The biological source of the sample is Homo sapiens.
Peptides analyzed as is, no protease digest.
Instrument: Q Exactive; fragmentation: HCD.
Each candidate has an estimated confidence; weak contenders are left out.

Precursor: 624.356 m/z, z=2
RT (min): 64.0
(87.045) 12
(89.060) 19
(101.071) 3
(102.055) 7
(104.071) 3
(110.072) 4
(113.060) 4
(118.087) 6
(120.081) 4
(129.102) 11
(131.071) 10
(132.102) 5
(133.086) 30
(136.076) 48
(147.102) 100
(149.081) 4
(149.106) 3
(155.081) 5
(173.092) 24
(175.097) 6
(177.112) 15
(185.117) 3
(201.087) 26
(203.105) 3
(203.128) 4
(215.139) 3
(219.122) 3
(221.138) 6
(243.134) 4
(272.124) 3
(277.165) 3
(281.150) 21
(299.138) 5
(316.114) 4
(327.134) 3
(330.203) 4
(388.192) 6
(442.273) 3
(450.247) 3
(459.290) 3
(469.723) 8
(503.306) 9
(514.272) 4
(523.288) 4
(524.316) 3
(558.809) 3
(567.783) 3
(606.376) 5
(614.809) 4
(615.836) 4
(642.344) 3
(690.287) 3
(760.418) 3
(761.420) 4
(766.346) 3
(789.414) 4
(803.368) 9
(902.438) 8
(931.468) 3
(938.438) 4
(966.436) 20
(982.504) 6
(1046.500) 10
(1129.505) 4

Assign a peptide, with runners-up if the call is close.
AEAEKLFKQAL (prob. 0.99)

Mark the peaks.
- y1 +L, 132.102
- y4 +KQA, 459.290
- y9 2+, 524.316
- b2 +AE, 201.087
- b3 +A, 272.124
- b6 +EKL, 642.344
- b7 +F, 789.414
- b9 2+ +KQ, 523.288
- b10 2+ +A, 558.809
- a2, 173.092
- a7, 761.420
- p-NH3 2+, 615.836
- imm Q, 101.071
- imm E, 102.055
- imm F, 120.081

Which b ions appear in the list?
b2, b3, b6, b7, b9 and b10.

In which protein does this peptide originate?
Suppressor of tumorigenicity 7 protein (ST7, Q9NRC1), residues 254 to 264.